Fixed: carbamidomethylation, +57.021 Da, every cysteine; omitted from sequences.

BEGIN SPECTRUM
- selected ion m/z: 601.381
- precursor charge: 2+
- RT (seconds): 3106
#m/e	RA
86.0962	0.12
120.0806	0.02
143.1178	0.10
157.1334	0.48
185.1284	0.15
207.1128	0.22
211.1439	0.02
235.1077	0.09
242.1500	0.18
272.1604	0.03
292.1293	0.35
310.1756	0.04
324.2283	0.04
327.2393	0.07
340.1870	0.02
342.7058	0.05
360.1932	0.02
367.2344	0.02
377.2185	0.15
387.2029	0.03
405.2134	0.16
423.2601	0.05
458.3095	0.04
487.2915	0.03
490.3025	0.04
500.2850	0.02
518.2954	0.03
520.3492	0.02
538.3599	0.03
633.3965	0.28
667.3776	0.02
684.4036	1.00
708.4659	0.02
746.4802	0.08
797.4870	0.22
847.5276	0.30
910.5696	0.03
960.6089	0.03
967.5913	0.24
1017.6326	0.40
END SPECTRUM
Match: AIGITLPLLYK
Match confidence: 0.99
Formula: C59H100N12O14
Theoretical neutral mass: 1200.7482 Da
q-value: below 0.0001
Observed mass: 1200.747 Da
Annotation: immonium L/I at 86.0962, a(2) at 157.1334, b(2) at 185.1284, LP internal at 211.1439, b(3) at 242.1500, GIT internal at 272.1604, y(2) at 310.1756, LPL internal at 324.2283, y(3) at 423.2601, PLLY internal at 487.2915, y(5) at 633.3965, y(6) at 746.4802, y(7) at 847.5276, y(8) at 960.6089, y(9) at 1017.6326
Likely interfering peptide: SFGLIPEIIGR, 2+, precursor 601.35. Ions: b(2) at 235.1077, b(3) at 292.1293, b(4) at 405.2134, y(4) at 458.3095, b(5) at 518.2954, y(6) at 684.4036, y(7) at 797.4870, y(8) at 910.5696, y(9) at 967.5913

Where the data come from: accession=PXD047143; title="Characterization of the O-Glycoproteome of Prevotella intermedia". The specimen is from Prevotella intermedia ATCC 25611 = DSM 20706. Sample conditions: strain: ATCC 25611. Peptides were produced with trypsin as the protease. The mass spectrometer used for acquisition was Orbitrap Fusion Lumos.